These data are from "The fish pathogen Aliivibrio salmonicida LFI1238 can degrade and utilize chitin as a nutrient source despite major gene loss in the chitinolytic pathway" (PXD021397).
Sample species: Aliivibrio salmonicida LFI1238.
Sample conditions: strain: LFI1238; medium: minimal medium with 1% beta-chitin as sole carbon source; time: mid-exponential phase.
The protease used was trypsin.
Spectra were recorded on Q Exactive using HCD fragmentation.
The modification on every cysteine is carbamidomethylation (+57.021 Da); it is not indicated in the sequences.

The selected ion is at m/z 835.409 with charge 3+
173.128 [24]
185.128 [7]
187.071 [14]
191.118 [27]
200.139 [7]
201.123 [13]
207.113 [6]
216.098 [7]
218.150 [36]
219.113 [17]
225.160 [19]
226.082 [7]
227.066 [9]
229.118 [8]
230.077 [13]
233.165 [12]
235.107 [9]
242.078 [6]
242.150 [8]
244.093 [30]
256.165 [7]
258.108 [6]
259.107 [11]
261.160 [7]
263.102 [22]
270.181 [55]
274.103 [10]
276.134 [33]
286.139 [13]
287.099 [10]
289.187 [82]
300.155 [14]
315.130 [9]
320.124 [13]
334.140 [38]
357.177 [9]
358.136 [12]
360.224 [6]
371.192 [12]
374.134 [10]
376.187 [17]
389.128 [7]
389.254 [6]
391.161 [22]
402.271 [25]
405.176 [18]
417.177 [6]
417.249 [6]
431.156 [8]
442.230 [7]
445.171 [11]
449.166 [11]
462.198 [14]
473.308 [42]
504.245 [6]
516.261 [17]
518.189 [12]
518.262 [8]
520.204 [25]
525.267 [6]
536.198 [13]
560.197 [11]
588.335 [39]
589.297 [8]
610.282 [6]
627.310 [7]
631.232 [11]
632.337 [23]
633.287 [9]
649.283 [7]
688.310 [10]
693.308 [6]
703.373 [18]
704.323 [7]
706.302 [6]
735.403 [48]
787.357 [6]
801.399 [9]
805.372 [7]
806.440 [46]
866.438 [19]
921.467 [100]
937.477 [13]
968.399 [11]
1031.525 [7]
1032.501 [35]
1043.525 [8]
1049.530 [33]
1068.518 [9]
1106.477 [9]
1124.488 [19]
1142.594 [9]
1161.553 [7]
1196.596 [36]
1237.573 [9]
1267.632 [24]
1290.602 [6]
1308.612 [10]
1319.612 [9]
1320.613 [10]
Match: GVLFDSGEFDGLAFQDAFDAIAAK
Confidence: 90%
Lower-ranked matches: none
Modifications: none | Molecular formula: C115H166N26O37 | Share of listed intensity explained: 70% | Backbone bonds with an ion: 15 of 23 | Taxon: Aliivibrio salmonicida | Stretches of unproven order: G1-L3, D5-E8, F9-G11, A23-K24
Fragment annotation: 218.150 is y2; 289.187 is y3; 402.271 is y4; 473.308 is y5; 588.335 is y6; 735.403 is y7; 806.440 is y8; 921.467 is y9; 1049.530 is y10; 525.267 is y10^2; 1196.596 is y11; 1267.632 is y12; 270.181 is b3; 417.249 is b4; 805.372 is b8; 1124.488 is b11; 1237.573 is b12; 1308.612 is b13; 200.139 is y2-H2O; 201.123 is y2-NH3; 1032.501 is y10-NH3; 516.261 is y10-H2O^2; 787.357 is b8-H2O; 1106.477 is b11-H2O; 1290.602 is b13-H2O; 389.254 is a4; 185.128 is LA internal; 187.071 is GE internal; 191.118 is AF-CO internal; 216.098 is QD-CO internal; 219.113 is AF internal; 233.165 is LF-CO internal; 235.107 is FD-CO internal; 242.150 is GLA internal; 244.093 is QD internal; 256.165 is AIA internal; 261.160 is LF internal; 263.102 is FD internal; 274.103 is SGE internal; 276.134 is FQ internal; 286.139 is DGL internal; 300.155 is DAI internal; 315.130 is QDA internal; 320.124 is FDG internal; 334.140 is GEF internal; 357.177 is DGLA internal; 371.192 is DAIA internal; 376.187 is LFD internal; 389.128 is DSGE internal; 391.161 is FQD internal; 405.176 is AFDA internal; 449.166 is GEFD internal; 462.198 is AFQD internal
Another precursor seems to contribute: NDGALGVITDFTDIMAYAGNTAAAK, charge 3, m/z 834.07; its peaks: 230.077 is b2; 287.099 is b3; 358.136 is b4; 360.224 is y4; 627.310 is b7; 632.337 is y7; 703.373 is y8; 866.438 is y9; 937.477 is y10; 1068.518 is y11; 1319.612 is b13